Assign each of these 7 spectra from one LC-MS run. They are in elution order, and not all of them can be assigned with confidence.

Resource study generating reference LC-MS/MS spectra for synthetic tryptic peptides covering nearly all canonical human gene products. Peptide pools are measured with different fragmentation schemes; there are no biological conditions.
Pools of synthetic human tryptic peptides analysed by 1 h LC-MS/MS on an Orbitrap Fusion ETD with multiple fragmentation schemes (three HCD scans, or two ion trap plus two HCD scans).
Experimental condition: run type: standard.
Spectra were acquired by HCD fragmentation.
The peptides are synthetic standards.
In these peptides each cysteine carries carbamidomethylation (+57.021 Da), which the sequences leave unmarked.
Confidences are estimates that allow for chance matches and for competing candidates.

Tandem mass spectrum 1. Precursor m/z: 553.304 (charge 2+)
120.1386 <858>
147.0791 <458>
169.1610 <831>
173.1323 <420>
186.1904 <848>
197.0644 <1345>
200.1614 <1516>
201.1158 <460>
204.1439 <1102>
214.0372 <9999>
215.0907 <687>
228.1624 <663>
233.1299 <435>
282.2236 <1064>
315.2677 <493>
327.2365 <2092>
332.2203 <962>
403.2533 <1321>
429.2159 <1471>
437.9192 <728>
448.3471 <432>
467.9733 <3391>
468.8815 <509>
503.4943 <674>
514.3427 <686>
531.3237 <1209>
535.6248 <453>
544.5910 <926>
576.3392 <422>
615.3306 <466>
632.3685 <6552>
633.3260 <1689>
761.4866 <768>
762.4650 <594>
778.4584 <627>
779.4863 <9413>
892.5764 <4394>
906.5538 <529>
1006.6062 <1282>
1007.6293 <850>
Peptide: VNIFTQAQGK
Probability: 60%
Other possibilities: another sequence or form (prob. 40%)
Fragment annotation: none

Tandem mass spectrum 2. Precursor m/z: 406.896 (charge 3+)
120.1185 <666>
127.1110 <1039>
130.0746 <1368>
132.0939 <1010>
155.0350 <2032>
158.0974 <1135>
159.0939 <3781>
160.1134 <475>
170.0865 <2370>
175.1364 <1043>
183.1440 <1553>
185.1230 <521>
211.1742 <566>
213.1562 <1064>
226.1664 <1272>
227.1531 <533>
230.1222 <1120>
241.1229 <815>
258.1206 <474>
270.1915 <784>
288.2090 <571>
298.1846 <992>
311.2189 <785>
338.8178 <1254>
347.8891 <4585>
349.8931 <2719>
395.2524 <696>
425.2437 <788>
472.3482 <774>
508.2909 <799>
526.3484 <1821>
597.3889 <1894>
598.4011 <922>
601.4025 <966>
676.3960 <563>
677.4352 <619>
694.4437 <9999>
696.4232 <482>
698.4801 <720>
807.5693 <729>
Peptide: WAGPLPATHLR
Probability: 60%
Other possibilities: another sequence or form (prob. 40%)
Fragment annotation: 258.1206 b2 | 270.1915 y2-H2O | 508.2909 y4-H2O | 676.3960 y6-H2O | 159.0939 imm W

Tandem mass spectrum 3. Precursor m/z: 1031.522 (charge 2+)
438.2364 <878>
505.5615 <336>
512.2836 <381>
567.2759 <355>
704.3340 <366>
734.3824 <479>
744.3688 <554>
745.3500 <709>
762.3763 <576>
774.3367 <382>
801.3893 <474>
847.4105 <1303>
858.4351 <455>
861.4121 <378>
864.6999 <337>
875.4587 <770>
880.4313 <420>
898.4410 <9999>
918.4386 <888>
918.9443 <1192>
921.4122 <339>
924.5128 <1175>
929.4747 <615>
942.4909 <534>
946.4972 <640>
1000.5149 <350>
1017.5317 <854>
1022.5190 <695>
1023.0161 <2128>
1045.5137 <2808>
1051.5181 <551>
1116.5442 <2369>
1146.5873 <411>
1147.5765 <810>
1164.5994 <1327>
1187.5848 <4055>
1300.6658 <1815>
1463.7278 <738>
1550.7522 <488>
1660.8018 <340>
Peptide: LINNGSYIAAFPPHEGAYK
Probability: 99%
Modified residues: none; Molecular formula: C96H140N24O27; Bonds covered: 13 of 18
Fragment annotation: 438.2364 y4 | 567.2759 y5 | 704.3340 y6 | 801.3893 y7 | 898.4410 y8 | 1045.5137 y9 | 1116.5442 y10 | 1187.5848 y11 | 1300.6658 y12 | 1463.7278 y13 | 1550.7522 y14 | 861.4121 y16^2 | 918.4386 y17^2 | 512.2836 b5 | 762.3763 b7 | 875.4587 b8 | 946.4972 b9 | 1017.5317 b10 | 1164.5994 b11 | 880.4313 y8-H2O | 744.3688 b7-H2O | 745.3500 b7-NH3 | 858.4351 b8-NH3 | 929.4747 b9-NH3 | 1000.5149 b10-NH3 | 1146.5873 b11-H2O | 1147.5765 b11-NH3 | 734.3824 a7 | 1022.5190 precursor-H2O^2 | 1023.0161 precursor-NH3^2 | 918.9443 y17^2 iso1

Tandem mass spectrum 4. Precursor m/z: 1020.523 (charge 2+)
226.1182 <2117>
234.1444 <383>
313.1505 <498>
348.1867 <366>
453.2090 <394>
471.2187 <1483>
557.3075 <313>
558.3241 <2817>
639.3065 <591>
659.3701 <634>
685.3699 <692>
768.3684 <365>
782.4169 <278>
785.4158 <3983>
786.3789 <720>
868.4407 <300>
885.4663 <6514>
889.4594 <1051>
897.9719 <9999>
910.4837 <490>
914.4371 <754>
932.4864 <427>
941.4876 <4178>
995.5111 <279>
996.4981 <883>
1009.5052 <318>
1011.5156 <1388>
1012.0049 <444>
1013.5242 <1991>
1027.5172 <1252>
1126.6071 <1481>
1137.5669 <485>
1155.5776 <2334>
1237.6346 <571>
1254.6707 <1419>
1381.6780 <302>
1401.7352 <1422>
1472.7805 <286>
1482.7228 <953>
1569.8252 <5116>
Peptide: SASPQPAFQIQPETPLNSK
Probability: 99%
Modified residues: none; Molecular formula: C90H142N24O30; Bonds covered: 13 of 18
Fragment annotation: 234.1444 y2 | 348.1867 y3 | 558.3241 y5 | 659.3701 y6 | 885.4663 y8 | 1013.5242 y9 | 1126.6071 y10 | 1254.6707 y11 | 1401.7352 y12 | 1472.7805 y13 | 1569.8252 y14 | 785.4158 y14^2 | 897.9719 y16^2 | 941.4876 y17^2 | 471.2187 b5 | 639.3065 b7 | 786.3789 b8 | 914.4371 b9 | 1027.5172 b10 | 1155.5776 b11 | 1381.6780 b13 | 1482.7228 b14 | 868.4407 y8-NH3 | 995.5111 y9-H2O | 996.4981 y9-NH3 | 1237.6346 y11-NH3 | 889.4594 y16-NH3^2 | 932.4864 y17-H2O^2 | 453.2090 b5-H2O | 768.3684 b8-H2O | 1009.5052 b10-H2O | 1137.5669 b11-H2O | 1011.5156 precursor-H2O^2 | 1012.0049 precursor-NH3^2 | 226.1182 int PQ | 313.1505 int SPQ | 557.3075 int PAFQI | 685.3699 int PAFQIQ

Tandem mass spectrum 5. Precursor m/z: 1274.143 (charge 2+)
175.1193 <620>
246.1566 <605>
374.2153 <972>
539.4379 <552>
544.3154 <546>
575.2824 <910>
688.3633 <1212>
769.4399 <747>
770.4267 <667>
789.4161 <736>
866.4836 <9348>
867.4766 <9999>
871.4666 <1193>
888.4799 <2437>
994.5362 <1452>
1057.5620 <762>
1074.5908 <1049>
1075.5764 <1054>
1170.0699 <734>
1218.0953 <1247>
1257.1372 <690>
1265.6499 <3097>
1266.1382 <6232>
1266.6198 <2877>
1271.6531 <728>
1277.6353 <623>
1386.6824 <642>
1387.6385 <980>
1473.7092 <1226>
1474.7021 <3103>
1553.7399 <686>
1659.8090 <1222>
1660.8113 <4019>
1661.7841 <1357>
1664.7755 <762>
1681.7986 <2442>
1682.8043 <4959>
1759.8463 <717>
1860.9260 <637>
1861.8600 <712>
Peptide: IPSYNLTVSVSDNYGAPPGAAVQAR
Probability: 99%
Modified residues: none; Molecular formula: C112H175N31O37; Bonds covered: 14 of 24
Fragment annotation: 175.1193 y1 | 246.1566 y2 | 374.2153 y3 | 544.3154 y5 | 769.4399 y8 | 866.4836 y9 | 994.5362 y11 | 1271.6531 y13 | 1386.6824 y14 | 1473.7092 y15 | 1659.8090 y17 | 575.2824 b5 | 688.3633 b6 | 789.4161 b7 | 888.4799 b8 | 1074.5908 b10 | 1553.7399 b14 | 1681.7986 b16 | 871.4666 b8-NH3 | 1057.5620 b10-NH3 | 1664.7755 b16-NH3 | 1265.6499 precursor-NH3^2

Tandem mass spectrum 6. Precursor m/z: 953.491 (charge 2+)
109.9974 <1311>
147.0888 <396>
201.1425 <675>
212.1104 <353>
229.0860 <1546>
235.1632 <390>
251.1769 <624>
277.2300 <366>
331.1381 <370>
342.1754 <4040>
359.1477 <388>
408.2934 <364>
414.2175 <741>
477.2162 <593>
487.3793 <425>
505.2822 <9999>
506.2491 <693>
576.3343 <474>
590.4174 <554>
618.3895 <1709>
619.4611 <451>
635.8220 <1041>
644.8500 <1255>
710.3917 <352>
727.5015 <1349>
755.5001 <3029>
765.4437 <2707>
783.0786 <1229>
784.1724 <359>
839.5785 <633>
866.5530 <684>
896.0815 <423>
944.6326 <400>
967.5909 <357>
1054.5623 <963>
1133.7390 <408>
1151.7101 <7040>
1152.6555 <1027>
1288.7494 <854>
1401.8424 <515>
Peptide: DIIYLHPSTTPYPGGFK
Probability: 60%
Other possibilities: another sequence or form (prob. 40%)
Fragment annotation: 505.2822 y5 | 635.8220 y12-H2O^2

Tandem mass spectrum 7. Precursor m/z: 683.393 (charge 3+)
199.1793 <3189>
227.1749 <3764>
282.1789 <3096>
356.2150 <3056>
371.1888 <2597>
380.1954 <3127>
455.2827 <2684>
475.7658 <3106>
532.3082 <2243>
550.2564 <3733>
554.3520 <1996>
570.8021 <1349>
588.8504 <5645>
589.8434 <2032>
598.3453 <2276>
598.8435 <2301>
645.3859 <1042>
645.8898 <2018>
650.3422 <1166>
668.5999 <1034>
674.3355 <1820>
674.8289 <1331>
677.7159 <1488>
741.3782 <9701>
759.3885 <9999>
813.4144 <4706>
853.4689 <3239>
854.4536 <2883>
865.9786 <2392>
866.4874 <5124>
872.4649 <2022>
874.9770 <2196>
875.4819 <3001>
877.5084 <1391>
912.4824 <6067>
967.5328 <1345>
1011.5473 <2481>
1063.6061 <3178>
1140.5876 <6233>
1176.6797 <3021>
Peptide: ISVPQLSGAPILLPDLEGTK
Probability: 90%
Modified residues: none; Molecular formula: C93H158N22O29; Bonds covered: 5 of 19
Fragment annotation: 759.3885 y7 | 380.1954 y7^2 | 872.4649 y8 | 598.3453 y11^2 | 874.9770 y17^2 | 853.4689 b9 | 1063.6061 b11 | 1176.6797 b12 | 741.3782 y7-H2O | 371.1888 y7-H2O^2 | 854.4536 y8-H2O | 967.5328 y9-H2O | 865.9786 y17-H2O^2 | 282.1789 b3-H2O | 677.7159 precursor-NH3^3 | 199.1793 int IL-CO | 227.1749 int IL | 598.8435 y11^2 iso1 | 875.4819 y17^2 iso1